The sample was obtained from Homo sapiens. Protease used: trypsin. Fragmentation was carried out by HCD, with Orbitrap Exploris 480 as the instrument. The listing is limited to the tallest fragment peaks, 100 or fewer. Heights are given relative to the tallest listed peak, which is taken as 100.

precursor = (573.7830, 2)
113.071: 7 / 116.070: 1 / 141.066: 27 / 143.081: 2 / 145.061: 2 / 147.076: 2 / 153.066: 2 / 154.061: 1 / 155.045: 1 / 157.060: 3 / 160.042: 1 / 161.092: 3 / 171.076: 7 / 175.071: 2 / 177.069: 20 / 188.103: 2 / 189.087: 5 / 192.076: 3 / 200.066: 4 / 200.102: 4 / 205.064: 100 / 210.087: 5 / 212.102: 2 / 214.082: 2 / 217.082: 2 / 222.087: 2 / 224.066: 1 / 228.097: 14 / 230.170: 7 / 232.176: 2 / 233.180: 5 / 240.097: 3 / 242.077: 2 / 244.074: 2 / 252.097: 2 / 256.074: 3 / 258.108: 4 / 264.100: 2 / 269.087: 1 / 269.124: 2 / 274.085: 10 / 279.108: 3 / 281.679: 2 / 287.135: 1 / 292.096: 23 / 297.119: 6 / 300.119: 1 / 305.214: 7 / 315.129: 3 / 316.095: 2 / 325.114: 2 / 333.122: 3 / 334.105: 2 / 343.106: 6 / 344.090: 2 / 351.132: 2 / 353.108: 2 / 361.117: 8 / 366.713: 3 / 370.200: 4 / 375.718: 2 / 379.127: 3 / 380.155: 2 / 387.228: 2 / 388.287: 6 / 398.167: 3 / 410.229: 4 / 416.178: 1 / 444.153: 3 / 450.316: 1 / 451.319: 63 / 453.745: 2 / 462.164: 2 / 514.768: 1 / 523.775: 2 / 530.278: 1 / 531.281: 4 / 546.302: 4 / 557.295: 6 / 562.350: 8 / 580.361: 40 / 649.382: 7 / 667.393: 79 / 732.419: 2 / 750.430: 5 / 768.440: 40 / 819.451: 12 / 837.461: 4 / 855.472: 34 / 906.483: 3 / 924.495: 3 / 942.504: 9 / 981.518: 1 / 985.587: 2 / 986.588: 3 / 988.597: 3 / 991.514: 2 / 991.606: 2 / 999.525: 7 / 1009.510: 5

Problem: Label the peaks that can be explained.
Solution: y1 +K(tmtpro) 451.32 | y2 +E 580.36 | y3 +S 667.39 | y4 +T 768.44 | y5 +S 855.47 | y6 +S 942.50 | y7 +G 999.53 | b2 +M(ox)G 205.06 | b3 +S 292.10 | b4 +S 379.13 | y2-H2O 562.35 | y3-H2O 649.38 | y4-H2O 750.43 | y4-H2O²⁺ 375.72 | y5-H2O 837.46 | y6-H2O 924.50 | y7-H2O 981.52 | b2-CH4SO 141.07 | b3-CH4SO 228.10 | b3-H2O 274.09 | b4-CH4SO 315.13 | b4-H2O 361.12 | b5-CH4SO 416.18 | b5-H2O 462.16 | a2 177.07 | a3 264.10 | a4 351.13 | int GS 145.06 | int SS-CO 147.08 | int SS-H2O 157.06 | int ST-CO 161.09 | int ST-H2O 171.08 | int SS 175.07 | int ST 189.09 | int SE 217.08 | tag ion 305.21

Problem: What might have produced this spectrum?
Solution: M(ox)GSSTSEK(tmtpro)
Confidence in the match: confident

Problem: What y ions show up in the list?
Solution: y1, y2, y3, y4, y5, y6 and y7.